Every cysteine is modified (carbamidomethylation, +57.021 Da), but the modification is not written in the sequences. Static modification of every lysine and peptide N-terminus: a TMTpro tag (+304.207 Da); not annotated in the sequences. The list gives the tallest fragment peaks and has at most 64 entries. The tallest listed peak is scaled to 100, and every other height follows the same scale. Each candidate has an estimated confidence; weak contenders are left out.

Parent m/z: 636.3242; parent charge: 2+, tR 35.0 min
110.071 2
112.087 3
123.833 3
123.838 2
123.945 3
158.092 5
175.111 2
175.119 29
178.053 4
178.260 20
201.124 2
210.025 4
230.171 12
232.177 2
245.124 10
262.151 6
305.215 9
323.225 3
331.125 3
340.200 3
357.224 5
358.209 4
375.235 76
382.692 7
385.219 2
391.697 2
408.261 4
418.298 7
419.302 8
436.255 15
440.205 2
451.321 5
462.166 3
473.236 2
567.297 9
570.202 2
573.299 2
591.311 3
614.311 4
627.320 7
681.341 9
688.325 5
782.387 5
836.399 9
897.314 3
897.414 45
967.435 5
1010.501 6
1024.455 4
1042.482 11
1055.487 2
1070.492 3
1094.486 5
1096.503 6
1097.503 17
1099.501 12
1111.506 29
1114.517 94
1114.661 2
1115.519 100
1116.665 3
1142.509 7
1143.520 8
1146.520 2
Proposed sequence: MMNTDLSR
Match confidence: 99%
Formula: C45[13C]7H91N13[15N]2O17S2
Calculated monoisotopic mass: 1270.6334 Da
Error: +0.3 ppm
Share of listed intensity explained: 40%
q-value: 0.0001
Source protein: Large ribosomal subunit protein uL4 (Rpl4, Q9D8E6)
Taxon: Mus musculus
Observed mass: 1270.634 Da
Order taken from the database: none
Annotated peaks:
* 112.087 = imm R-17
* 158.092 = y1-17
* 175.119 = y1
* 245.124 = y2-17
* 262.151 = y2
* 305.215 = tag ion
* 331.125 = int. NTD
* 357.224 = y3-18
* 358.209 = y3-17
* 375.235 = y3
* 408.261 = a1
* 436.255 = b1
* 462.166 = int. MNTD
* 473.236 = y4-17
* 567.297 = b2
* 573.299 = y5-18
* 591.311 = y5
* 627.320 = p-18^2
* 681.341 = b3
* 688.325 = y6-17
* 782.387 = b4
* 836.399 = y7
* 897.414 = b5
* 1010.501 = b6

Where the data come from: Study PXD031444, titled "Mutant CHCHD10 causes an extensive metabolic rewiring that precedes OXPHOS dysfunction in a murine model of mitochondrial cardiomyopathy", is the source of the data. This one is from Mus musculus. Digest: trypsin. Instrument = Orbitrap Fusion Lumos; fragmentation = HCD.